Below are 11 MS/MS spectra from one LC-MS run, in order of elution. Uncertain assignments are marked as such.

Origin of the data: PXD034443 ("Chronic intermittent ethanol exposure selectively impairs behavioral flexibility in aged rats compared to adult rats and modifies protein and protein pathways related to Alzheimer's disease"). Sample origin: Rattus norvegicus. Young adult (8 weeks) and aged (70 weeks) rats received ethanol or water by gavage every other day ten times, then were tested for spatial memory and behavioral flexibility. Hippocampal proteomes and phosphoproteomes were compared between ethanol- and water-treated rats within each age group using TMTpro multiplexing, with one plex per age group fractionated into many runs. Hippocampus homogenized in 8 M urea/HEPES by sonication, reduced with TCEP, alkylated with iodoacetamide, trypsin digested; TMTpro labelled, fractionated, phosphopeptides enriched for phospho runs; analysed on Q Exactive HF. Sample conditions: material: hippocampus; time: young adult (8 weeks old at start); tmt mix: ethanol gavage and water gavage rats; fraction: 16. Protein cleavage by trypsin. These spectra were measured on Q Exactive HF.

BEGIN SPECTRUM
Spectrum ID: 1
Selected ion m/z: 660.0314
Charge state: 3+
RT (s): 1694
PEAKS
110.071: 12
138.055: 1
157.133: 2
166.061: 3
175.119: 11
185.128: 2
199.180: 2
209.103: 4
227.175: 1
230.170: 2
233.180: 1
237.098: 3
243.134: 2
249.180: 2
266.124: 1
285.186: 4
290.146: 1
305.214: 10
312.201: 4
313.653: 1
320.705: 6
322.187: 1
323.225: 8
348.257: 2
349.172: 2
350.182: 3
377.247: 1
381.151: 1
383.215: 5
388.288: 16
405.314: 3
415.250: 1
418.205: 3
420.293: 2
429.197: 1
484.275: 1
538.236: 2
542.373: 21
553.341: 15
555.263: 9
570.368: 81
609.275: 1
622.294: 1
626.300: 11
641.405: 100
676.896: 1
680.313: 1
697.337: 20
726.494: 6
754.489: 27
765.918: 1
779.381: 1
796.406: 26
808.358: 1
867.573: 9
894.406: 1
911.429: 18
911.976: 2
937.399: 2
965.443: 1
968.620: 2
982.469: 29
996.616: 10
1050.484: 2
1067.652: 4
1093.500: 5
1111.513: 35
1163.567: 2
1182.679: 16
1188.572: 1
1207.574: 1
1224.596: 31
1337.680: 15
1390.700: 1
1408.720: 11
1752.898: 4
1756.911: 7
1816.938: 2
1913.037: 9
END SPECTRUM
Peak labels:
175.119 → y1
290.146 → y2
418.205 → y3
555.263 → y4
626.300 → y5
313.653 → y5^2
697.337 → y6
349.172 → y6^2
796.406 → y7
911.429 → y8
982.469 → y9
1111.513 → y10
1224.596 → y11
1337.680 → y12
1408.720 → y13
570.368 → b2
641.405 → b3
754.489 → b4
867.573 → b5
996.616 → b6
1067.652 → b7
1182.679 → b8
676.896 → b10^2
538.236 → y4-17
609.275 → y5-17
680.313 → y6-17
779.381 → y7-17
894.406 → y8-17
965.443 → y9-17
1093.500 → y10-18
1207.574 → y11-17
1390.700 → y13-18
553.341 → b2-17
312.201 → b3-18^2
405.314 → a1
542.373 → a2
726.494 → a4
968.620 → a6
157.133 → int AL-28
185.128 → int AL
199.180 → int LL-28
209.103 → int HA
227.175 → int LL
243.134 → int LE
266.124 → int HQ
322.187 → int HAL
381.151 → int HQD
429.197 → int LEAD
110.071 → imm(H)
305.214 → cleaved tag
Proposed sequence: K[+304.2071]HALLEADVAAHQDR - 0.99
Mods: a TMTpro tag on K1 | Elemental formula: C79[13C]7H141N25[15N]2O26 | Precursor neutral mass: 1977.072 Da | Order not fixed by the main ion series: K1-H2

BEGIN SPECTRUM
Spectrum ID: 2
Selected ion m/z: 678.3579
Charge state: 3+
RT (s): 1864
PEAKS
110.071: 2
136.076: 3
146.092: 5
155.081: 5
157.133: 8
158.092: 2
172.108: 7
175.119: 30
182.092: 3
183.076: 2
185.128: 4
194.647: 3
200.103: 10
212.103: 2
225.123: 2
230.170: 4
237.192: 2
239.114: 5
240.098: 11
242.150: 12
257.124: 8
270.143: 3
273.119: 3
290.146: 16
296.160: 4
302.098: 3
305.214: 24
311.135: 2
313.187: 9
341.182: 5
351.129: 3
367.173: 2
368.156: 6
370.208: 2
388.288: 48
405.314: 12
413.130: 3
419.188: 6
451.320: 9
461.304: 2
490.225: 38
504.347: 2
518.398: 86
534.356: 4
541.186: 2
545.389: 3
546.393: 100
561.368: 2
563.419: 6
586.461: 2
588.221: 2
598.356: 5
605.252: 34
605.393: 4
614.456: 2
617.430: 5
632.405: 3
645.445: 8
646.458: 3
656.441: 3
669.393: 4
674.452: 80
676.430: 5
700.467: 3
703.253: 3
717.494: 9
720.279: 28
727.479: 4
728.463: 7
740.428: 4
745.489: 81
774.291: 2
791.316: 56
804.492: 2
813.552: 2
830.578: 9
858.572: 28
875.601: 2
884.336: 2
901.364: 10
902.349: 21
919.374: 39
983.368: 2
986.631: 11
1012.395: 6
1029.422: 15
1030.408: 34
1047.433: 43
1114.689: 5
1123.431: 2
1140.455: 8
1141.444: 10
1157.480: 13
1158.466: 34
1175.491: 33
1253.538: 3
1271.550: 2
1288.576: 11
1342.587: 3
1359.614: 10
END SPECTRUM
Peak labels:
175.119 → y1
290.146 → y2
419.188 → y3
490.225 → y4
605.252 → y5
720.279 → y6
791.316 → y7
919.374 → y8
1047.433 → y9
1175.491 → y10
1288.576 → y11
1359.614 → y12
546.393 → b2
674.452 → b3
745.489 → b4
858.572 → b5
986.631 → b6
1114.689 → b7
158.092 → y1-17
273.119 → y2-17
588.221 → y5-17
703.253 → y6-17
774.291 → y7-17
901.364 → y8-18
902.349 → y8-17
1029.422 → y9-18
1030.408 → y9-17
1157.480 → y10-18
1158.466 → y10-17
1271.550 → y11-17
1342.587 → y12-17
656.441 → b3-18
727.479 → b4-18
728.463 → b4-17
405.314 → a1
518.398 → a2
646.458 → a3
717.494 → a4
830.578 → a5
157.133 → int AL-28
172.108 → int QA-28
185.128 → int AL
200.103 → int QA
242.150 → int IQ
257.124 → int QQ
302.098 → int ADD
313.187 → int IQA
370.208 → int LQQ
305.214 → cleaved tag
Proposed sequence: K[+304.2071]IQALQQQADDAEDR - 0.99
Mods: a TMTpro tag on K1 | Elemental formula: C78[13C]7H142N24[15N]2O31 | Precursor neutral mass: 2032.052 Da | Order not fixed by the main ion series: K1-I2

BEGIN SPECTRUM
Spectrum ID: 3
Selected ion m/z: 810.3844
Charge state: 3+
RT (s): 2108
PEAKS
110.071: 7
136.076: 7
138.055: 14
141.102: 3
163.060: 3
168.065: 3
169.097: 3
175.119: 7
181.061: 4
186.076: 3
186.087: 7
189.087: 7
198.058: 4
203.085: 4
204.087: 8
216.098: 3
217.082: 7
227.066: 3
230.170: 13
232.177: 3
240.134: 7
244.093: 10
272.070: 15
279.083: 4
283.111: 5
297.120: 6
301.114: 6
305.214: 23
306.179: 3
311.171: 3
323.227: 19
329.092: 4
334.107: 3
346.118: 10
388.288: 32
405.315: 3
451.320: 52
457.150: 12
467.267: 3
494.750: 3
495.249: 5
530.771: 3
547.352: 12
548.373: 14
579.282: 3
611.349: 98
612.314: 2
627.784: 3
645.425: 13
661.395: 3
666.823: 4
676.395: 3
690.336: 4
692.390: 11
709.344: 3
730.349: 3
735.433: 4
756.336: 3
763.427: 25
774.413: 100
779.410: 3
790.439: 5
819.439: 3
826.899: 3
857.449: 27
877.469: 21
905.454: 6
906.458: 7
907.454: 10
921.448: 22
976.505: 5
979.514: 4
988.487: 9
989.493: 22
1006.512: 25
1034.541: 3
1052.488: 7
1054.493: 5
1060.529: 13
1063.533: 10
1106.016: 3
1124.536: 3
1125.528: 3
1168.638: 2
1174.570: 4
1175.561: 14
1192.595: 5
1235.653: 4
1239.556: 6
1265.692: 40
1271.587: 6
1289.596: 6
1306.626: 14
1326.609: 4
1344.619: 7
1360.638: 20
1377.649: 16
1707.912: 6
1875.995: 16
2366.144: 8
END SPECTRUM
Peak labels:
451.320 → y1
611.349 → y2
306.179 → y2^2
774.413 → y3
921.448 → y4
1052.488 → y5
217.082 → b2
763.427 → b4
877.469 → b5
1006.512 → b6
1063.533 → b7
1306.626 → b9
1377.649 → b10
857.449 → y4-64
988.487 → y5-64
989.493 → b6-17
494.750 → b6-18^2
495.249 → b6-17^2
1174.570 → b8-17
1289.596 → b9-17
1360.638 → b10-17
189.087 → a2
735.433 → a4
186.087 → int GQ
203.085 → int AM
216.098 → int EN-28
244.093 → int EN
279.083 → int MM[+15.9949]
301.114 → int NEG
547.352 → int NK[+304.2071]
661.395 → int NK[+304.2071]N
676.395 → int ENK[+304.2071]
790.439 → int ENK[+304.2071]N
136.076 → imm(Y)
305.214 → cleaved tag
Proposed sequence: SENK[+304.2071]NEGQDAMM[+15.9949]YC[+57.0215]K[+304.2071] - 0.65; or SENK[+304.2071]NEGQDAM[+15.9949]MYC[+57.0215]K[+304.2071] - 0.35
Precursor neutral mass: 2428.131 Da

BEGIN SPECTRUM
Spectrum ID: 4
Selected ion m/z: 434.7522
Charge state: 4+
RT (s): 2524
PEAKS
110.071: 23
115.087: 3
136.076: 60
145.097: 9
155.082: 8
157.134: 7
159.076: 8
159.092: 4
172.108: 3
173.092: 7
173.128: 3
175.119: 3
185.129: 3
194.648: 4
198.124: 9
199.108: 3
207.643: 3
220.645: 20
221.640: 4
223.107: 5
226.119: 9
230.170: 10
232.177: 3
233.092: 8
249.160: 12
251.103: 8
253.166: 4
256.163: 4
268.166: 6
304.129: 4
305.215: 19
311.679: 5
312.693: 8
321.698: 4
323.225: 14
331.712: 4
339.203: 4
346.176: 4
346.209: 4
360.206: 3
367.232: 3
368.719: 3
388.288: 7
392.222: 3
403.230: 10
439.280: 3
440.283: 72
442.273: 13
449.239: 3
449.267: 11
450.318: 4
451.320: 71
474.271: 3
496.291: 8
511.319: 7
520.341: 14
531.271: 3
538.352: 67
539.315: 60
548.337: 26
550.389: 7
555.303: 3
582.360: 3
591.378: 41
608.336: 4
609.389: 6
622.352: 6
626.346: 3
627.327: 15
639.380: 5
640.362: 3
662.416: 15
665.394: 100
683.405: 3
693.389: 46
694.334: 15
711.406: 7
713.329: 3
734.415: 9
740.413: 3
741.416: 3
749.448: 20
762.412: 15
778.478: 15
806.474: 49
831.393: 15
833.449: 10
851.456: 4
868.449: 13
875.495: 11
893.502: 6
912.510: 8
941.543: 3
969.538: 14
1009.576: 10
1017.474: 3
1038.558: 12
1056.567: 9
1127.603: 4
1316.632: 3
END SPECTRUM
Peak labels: no assignments
Proposed sequence: no peptide assigned
Precursor neutral mass: 1734.980 Da

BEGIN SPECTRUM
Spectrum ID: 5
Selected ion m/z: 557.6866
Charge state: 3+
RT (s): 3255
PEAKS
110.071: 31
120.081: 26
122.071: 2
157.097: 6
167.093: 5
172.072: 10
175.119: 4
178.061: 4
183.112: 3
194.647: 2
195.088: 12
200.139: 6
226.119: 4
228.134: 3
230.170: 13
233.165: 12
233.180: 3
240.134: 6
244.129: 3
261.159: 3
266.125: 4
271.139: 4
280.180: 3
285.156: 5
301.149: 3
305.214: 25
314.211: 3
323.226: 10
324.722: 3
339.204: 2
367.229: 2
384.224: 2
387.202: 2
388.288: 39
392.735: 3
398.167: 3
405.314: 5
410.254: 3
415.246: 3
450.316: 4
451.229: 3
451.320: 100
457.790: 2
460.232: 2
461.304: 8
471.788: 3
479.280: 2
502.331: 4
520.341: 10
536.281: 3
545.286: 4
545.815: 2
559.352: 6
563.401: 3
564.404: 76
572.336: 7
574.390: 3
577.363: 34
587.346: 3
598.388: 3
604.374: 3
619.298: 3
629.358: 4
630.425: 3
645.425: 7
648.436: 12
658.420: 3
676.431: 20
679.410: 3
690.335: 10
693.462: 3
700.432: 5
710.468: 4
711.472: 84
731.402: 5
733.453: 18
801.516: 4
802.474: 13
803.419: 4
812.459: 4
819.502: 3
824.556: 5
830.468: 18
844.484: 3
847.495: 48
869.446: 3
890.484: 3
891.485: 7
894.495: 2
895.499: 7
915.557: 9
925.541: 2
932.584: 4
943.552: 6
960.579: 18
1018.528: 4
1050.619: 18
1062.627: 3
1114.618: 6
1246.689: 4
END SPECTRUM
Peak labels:
451.320 → y1
564.404 → y2
711.472 → y3
824.556 → y4
520.341 → b2
577.363 → b3
676.431 → b4
733.453 → b5
367.229 → b5^2
847.495 → b6
960.579 → b7
693.462 → y3-18
502.331 → b2-18
559.352 → b3-18
280.180 → b3-18^2
658.420 → b4-18
830.468 → b6-17
415.246 → b6-18^2
943.552 → b7-17
471.788 → b7-18^2
545.815 → b8-17^2
405.314 → a1
648.436 → a4
819.502 → a6
932.584 → a7
157.097 → int GV
172.072 → int GN
200.139 → int NI-28
226.119 → int SGV-18
228.134 → int NI
233.165 → int IF-28
244.129 → int SGV
261.159 → int IF
271.139 → int VGN
285.156 → int GNI
301.149 → int SGVG
384.224 → int VGNI
120.081 → imm(F)
305.214 → cleaved tag
Proposed sequence: K[+304.2071]SGVGNIFIK[+304.2071] - 0.95
Mods: a TMTpro tag on K1 and a TMTpro tag on K10 | Elemental formula: C65[13C]14H133N15[15N]4O19 | Precursor neutral mass: 1670.038 Da | Order not fixed by the main ion series: K1-S2

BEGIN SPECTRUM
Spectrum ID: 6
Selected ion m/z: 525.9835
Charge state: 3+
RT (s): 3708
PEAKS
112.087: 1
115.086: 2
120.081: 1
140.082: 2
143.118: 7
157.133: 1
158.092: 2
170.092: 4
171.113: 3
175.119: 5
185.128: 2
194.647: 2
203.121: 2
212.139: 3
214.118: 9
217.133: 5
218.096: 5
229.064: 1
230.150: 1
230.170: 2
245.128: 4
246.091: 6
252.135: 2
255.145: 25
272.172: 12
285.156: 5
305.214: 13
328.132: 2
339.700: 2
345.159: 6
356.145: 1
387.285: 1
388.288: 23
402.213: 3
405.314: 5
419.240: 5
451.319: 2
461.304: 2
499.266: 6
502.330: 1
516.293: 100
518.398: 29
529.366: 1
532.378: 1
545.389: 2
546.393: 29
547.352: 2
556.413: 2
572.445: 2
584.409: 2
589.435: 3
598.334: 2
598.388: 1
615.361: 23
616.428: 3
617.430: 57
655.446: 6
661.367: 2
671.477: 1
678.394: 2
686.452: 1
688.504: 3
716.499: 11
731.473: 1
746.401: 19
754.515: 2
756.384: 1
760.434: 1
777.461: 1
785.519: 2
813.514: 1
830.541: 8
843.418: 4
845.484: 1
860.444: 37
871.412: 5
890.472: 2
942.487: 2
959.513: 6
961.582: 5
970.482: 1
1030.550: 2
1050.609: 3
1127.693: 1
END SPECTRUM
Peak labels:
175.119 → y1
272.172 → y2
419.240 → y3
516.293 → y4
615.361 → y5
746.401 → y6
860.444 → y7
959.513 → y8
1030.550 → y9
546.393 → b2
617.430 → b3
716.499 → b4
830.541 → b5
961.582 → b6
158.092 → y1-17
255.145 → y2-17
402.213 → y3-17
499.266 → y4-17
598.334 → y5-17
843.418 → y7-17
942.487 → y8-17
529.366 → b2-17
813.514 → b5-17
405.314 → a1
518.398 → a2
589.435 → a3
688.504 → a4
143.118 → int AV-28
157.133 → int LA-28
171.113 → int AV
185.128 → int LA
214.118 → int VN
217.133 → int PF-28
218.096 → int NM-28
245.128 → int PF
246.091 → int NM
285.156 → int AVN
345.159 → int VNM
112.087 → imm(R-17)
120.081 → imm(F)
305.214 → cleaved tag
Proposed sequence: K[+304.2071]LAVNMVPFPR - 0.50; or [+304.2071]-KLAVNMVPFPR - 0.45
Precursor neutral mass: 1574.929 Da

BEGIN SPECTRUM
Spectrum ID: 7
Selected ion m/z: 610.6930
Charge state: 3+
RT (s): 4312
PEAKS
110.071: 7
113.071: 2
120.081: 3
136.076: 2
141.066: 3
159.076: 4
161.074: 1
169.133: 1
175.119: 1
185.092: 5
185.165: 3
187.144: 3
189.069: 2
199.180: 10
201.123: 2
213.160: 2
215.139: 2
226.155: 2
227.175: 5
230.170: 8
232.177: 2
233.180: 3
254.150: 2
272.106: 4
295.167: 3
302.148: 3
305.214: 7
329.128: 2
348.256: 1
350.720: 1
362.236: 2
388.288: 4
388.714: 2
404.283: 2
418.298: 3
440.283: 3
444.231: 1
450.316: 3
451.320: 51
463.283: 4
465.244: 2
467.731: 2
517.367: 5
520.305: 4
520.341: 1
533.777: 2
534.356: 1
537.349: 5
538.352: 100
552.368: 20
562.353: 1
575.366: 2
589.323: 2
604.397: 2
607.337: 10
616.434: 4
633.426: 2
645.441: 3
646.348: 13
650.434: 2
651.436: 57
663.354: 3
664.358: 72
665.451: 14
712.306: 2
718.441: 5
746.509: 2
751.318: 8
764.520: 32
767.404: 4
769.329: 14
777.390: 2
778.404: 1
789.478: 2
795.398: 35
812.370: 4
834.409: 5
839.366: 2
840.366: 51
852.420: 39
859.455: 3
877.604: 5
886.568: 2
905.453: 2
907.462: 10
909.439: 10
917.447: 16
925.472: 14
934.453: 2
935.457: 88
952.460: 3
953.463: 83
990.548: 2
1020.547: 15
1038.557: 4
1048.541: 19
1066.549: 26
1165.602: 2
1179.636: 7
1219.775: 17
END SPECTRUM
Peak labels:
451.320 → y1
538.352 → y2
651.436 → y3
764.520 → y4
877.604 → y5
362.236 → b1
463.283 → b2
520.305 → b3
607.337 → b4
664.358 → b5
795.398 → b6
852.420 → b7
953.463 → b8
1066.549 → b9
1179.636 → b10
520.341 → y2-18
633.426 → y3-18
746.509 → y4-18
589.323 → b4-18
646.348 → b5-18
777.390 → b6-18
834.409 → b7-18
935.457 → b8-18
1048.541 → b9-18
767.404 → a6
925.472 → a8
1038.557 → a9
141.066 → int TG-18
159.076 → int TG
161.074 → int GM-28
187.144 → int TL-28
189.069 → int GM
199.180 → int LL-28
201.123 → int IS
215.139 → int TL
227.175 → int LL
305.214 → cleaved tag
Proposed sequence: [+304.2071]-GTGSGMGTLLISK[+304.2071] - 0.99
Mods: a TMTpro tag on the N-terminus and a TMTpro tag on K13 | Elemental formula: C67[13C]14H142N16[15N]4O24S | Precursor neutral mass: 1829.057 Da | Order not fixed by the main ion series: none

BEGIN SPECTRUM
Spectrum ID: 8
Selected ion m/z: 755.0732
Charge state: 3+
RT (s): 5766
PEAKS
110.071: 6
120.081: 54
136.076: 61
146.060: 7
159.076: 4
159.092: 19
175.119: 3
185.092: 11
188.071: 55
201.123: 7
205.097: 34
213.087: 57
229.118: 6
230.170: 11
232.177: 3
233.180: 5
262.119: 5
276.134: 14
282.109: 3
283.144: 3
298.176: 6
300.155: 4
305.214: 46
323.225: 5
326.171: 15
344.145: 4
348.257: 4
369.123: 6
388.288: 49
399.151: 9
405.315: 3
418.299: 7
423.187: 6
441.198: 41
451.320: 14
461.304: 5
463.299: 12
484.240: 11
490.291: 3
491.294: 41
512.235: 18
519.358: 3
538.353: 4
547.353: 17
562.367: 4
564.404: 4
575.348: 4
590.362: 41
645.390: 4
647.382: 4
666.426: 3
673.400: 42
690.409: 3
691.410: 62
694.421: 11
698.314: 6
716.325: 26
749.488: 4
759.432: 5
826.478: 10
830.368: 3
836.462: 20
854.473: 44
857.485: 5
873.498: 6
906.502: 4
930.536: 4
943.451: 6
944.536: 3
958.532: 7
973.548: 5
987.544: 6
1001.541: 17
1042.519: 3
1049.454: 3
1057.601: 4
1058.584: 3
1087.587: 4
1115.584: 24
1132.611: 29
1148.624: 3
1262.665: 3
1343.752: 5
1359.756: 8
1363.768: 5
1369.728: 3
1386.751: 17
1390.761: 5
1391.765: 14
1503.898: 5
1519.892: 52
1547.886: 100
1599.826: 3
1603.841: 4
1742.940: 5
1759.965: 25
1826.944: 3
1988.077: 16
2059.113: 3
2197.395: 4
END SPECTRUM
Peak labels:
205.097 → y1
276.134 → y2
716.325 → y6
1148.624 → y7
1262.665 → y8
491.294 → b1
590.362 → b2
691.410 → b3
854.473 → b4
1001.541 → b5
1115.584 → b6
1547.886 → b7
1759.965 → b9
1988.077 → b11
2059.113 → b12
698.314 → y6-18
673.400 → b3-18
836.462 → b4-18
1742.940 → b9-17
463.299 → a1
562.367 → a2
826.478 → a4
973.548 → a5
1087.587 → a6
1519.892 → a7
185.092 → int PD-28
201.123 → int VT
213.087 → int PD
229.118 → int DI
262.119 → int FN
300.155 → int IDA
326.171 → int PDI
344.145 → int DID
441.198 → int PDID
512.235 → int PDIDA
519.358 → int NK[+304.2071]-28
547.353 → int NK[+304.2071]
645.390 → int K[+304.2071]PD
694.421 → int FNK[+304.2071]
759.432 → int NK[+304.2071]PD
857.485 → int YFNK[+304.2071]
120.081 → imm(F)
136.076 → imm(Y)
159.092 → imm(W)
305.214 → cleaved tag
Proposed sequence: [+304.2071]-WVTYFNK[+304.2071]PDIDAW - 0.99
Mods: a TMTpro tag on the N-terminus and a TMTpro tag on K7 | Elemental formula: C97[13C]14H157N19[15N]4O27 | Precursor neutral mass: 2262.198 Da | Order not fixed by the main ion series: P8-D9, I10-D11

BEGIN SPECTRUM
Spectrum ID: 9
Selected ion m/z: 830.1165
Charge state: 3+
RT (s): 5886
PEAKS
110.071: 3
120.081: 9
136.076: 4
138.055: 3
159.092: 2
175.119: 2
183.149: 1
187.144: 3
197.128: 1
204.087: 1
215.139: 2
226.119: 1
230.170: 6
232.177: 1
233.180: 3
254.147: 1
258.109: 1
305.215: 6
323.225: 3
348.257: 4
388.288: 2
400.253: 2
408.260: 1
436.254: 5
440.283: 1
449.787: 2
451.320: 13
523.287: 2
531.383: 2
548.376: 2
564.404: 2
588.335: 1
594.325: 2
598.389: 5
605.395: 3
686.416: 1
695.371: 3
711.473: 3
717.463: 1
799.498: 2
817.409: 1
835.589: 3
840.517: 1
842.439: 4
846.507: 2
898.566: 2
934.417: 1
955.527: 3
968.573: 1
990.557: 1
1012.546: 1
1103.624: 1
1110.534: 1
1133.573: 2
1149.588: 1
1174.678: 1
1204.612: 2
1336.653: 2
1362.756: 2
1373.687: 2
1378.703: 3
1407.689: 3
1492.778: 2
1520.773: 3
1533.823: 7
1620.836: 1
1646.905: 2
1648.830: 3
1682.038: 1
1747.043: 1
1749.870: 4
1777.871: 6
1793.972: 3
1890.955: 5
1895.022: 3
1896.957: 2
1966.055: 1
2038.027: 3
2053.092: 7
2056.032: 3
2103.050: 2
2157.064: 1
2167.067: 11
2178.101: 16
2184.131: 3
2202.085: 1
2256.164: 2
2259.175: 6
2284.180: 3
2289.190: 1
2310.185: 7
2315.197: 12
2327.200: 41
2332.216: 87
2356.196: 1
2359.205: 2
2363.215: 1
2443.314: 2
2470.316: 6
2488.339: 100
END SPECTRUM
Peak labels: no assignments
Proposed sequence: none found
Precursor neutral mass: 2487.328 Da

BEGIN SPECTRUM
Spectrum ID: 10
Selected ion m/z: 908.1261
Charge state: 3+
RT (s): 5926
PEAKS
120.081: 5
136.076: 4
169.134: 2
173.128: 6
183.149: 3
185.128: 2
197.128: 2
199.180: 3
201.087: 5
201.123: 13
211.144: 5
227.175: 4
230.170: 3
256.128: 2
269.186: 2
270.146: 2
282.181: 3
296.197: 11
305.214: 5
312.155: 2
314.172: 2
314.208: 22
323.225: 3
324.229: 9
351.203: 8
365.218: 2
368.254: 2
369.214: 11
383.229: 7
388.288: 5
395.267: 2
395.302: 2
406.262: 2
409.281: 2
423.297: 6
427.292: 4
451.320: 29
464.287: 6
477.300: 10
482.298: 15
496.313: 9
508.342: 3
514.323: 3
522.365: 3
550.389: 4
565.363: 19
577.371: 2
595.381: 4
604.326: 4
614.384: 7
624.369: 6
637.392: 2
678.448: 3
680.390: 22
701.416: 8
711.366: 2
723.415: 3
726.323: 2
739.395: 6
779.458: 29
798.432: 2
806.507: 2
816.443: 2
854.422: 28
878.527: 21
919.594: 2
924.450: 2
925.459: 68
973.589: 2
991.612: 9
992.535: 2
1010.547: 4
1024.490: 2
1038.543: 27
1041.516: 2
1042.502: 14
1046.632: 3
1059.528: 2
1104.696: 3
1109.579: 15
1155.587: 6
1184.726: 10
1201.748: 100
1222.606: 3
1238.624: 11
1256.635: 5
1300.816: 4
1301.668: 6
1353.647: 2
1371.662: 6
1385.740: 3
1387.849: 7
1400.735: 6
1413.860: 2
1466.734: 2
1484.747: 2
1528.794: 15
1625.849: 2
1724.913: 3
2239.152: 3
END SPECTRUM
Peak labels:
451.320 → y1
614.384 → y2
701.416 → y3
816.443 → y4
1042.502 → y6
1155.587 → y7
1256.635 → y8
1371.662 → y9
1484.747 → y10
406.262 → b1
477.300 → b2
624.369 → b3
739.395 → b4
854.422 → b5
925.459 → b6
1038.543 → b7
1109.579 → b8
1238.624 → b9
1466.734 → b11
798.432 → y4-18
1024.490 → y6-18
1353.647 → y9-18
1010.547 → a7
312.155 → int TLN[-17.0265]
314.172 → int IAE
120.081 → imm(F)
136.076 → imm(Y)
305.214 → cleaved tag
Proposed sequence: [+304.2071]-TAFDDAIAELDTLN[-17.0265]EDSYK[+304.2071] - 0.70
Precursor neutral mass: 2721.356 Da

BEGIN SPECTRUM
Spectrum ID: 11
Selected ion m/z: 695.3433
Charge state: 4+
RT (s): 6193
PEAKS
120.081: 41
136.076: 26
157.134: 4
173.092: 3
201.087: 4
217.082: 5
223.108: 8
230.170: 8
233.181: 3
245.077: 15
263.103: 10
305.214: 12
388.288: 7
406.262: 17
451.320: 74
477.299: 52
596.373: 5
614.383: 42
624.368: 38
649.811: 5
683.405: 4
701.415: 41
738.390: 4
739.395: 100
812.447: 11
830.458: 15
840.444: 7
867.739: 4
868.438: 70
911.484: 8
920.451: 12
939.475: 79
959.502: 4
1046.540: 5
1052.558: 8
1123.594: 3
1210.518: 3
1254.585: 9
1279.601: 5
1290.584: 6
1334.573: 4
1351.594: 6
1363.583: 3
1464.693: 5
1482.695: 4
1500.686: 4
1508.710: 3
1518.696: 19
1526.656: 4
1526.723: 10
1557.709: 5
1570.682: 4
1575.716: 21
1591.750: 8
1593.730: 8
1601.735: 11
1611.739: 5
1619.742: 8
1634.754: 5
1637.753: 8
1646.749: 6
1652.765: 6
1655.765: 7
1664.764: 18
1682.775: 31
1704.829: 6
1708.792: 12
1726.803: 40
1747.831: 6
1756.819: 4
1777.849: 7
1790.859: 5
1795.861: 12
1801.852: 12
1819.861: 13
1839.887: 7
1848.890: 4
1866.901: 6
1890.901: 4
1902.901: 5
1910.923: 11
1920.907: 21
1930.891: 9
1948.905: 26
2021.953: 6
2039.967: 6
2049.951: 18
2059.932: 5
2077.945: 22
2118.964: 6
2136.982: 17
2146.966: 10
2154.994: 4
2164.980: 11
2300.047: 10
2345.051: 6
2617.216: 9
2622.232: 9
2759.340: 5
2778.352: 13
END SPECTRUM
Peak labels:
451.320 → y1
614.383 → y2
701.415 → y3
830.458 → y4
959.502 → y5
1046.540 → y6
1655.765 → y11
1726.803 → y12
1839.887 → y13
920.451 → y13^2
1910.923 → y14
2039.967 → y15
2154.994 → y16
406.262 → b1
477.299 → b2
624.368 → b3
739.395 → b4
868.438 → b5
939.475 → b6
1052.558 → b7
1123.594 → b8
1290.584 → b9
1518.696 → b11
1619.742 → b12
1819.861 → b14
1948.905 → b15
2077.945 → b16
2164.980 → b17
683.405 → y3-18
812.447 → y4-18
1637.753 → y11-18
1708.792 → y12-18
2021.953 → y15-18
2136.982 → y16-18
1500.686 → b11-18
1601.735 → b12-18
1801.852 → b14-18
1930.891 → b15-18
2059.932 → b16-18
2146.966 → b17-18
596.373 → a3
840.444 → a5
911.484 → a6
1591.750 → a12
1920.907 → a15
2049.951 → a16
2778.352 → precursor
173.092 → int EA-28
201.087 → int EA
217.082 → int DT
245.077 → int DE
263.103 → int FD
120.081 → imm(F)
136.076 → imm(Y)
305.214 → cleaved tag
Proposed sequence: [+304.2071]-TAFDEAIAELDTLSEESYK[+304.2071] plus a calcium ion in place of two protons (+37.947 Da), site not determined - 0.90
Precursor neutral mass: 2777.344 Da